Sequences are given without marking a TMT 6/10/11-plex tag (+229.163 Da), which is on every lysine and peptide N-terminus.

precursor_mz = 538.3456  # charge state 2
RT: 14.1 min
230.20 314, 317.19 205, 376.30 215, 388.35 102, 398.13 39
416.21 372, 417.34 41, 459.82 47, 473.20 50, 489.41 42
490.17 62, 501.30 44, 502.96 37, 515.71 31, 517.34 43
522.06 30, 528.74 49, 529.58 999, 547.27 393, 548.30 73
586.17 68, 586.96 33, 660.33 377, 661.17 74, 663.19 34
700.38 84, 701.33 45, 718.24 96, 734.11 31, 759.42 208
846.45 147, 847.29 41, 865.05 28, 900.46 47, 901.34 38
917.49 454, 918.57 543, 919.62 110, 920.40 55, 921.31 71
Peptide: none found
Neutral mass: 1074.677 Da

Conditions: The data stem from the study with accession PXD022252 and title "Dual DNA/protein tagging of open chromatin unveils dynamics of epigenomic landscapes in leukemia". The biological material was derived from Homo sapiens. Sample conditions: material: nuclear lysate; extract: streptavidin enrichment of biotin-tagged chromatin proteins. Enzyme: trypsin. Mass spectrometer LTQ Orbitrap, fragmentation CID. Fragment m/z values are accurate only to about 0.5.